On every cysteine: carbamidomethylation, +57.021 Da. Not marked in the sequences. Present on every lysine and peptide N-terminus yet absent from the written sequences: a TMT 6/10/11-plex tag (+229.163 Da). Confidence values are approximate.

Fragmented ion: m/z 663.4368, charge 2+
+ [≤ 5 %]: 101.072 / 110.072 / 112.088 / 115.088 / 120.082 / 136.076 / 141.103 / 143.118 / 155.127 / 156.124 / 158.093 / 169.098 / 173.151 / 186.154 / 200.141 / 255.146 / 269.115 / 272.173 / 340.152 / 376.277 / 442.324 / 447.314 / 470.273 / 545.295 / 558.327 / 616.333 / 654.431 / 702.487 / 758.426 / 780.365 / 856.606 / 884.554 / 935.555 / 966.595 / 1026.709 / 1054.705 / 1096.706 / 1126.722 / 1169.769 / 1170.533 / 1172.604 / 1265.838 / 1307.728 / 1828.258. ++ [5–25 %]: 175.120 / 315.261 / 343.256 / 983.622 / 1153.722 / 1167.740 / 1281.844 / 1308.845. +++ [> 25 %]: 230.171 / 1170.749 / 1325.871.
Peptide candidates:
1. IVGKPTPR [almost certain, 99%]
Mods: only the fixed ones
Error: -0.5 ppm
Explained intensity: 60%
Backbone bonds with an ion: 5 of 7
Source protein: Aerobic-type carbon monoxide dehydrogenase homolog, large subunit (coxL2, Q0KDS2)
Residues: 214-221
Neutral mass: 1324.859 Da
Order not fixed by the main ion series: G3-K4, P5-T6
Interpreted peaks: imm R-NH3 (112.088), y1-NH3+ (158.093), y1+ (175.120), whole tag (230.171), y2-NH3+ (255.146), y2+ (272.173), a1+ (315.261), b1+ (343.256), b2+ (442.324), y4+ (470.273), parent-H2O++ (654.431), b4+ (856.606), y6+ (884.554), y7-NH3+ (966.595), y7+ (983.622), a6+ (1026.709), b6+ (1054.705), parent+ (1325.871)

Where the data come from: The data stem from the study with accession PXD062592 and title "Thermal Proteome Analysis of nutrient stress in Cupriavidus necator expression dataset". The sample was obtained from Cupriavidus necator H16. Sample details: strain: H16; material: cells. Protease used: trypsin. The measurements were made on Q Exactive. Charge deconvolution was applied to those fragments whose charge was readable.